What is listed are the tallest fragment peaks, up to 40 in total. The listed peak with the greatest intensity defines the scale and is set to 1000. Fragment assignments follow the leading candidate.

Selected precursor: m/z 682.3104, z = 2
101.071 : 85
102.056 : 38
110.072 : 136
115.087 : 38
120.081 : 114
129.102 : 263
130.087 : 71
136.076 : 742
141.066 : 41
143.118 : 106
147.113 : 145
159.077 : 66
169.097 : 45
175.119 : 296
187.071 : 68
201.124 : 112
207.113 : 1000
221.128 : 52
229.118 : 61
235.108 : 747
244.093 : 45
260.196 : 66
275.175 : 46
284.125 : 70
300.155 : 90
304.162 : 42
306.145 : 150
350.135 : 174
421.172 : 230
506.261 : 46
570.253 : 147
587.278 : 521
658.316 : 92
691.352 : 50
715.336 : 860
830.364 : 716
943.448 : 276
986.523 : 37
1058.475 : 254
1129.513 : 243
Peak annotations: [(207.113, "a2"), (715.336, "y6"), (235.108, "b2"), (136.076, "imm Y"), (830.364, "y7"), (587.278, "y4"), (175.119, "y1"), (943.448, "y8"), (1058.475, "y9"), (1129.513, "y10"), (421.172, "b4"), (350.135, "YAD internal"), (306.145, "b3"), (570.253, "y4-17"), (201.124, "DI-28 internal"), (658.316, "y5"), (300.155, "ADI internal"), (284.125, "PE[Carbamidomethyl] internal"), (187.071, "AD internal"), (159.077, "AD-28 internal"), (229.118, "DI internal"), (169.097, "AP internal"), (244.093, "DGA internal"), (304.162, "y2"), (102.056, "imm E")]
Potential peptides:
1. AYADIDGAPE[Carbamidomethyl]ER (likely)
2. AYADIDGAPEE[Carbamidomethyl]R (unlikely)
These differ only in where the modification sits.
Precursor neutral mass: 1362.606 Da

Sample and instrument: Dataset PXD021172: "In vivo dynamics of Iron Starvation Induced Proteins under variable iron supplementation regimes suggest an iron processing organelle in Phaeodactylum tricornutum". The sample material stems from Phaeodactylum tricornutum. Sample conditions: material: cells. Protease: trypsin. Instrument for these spectra: Q Exactive Plus.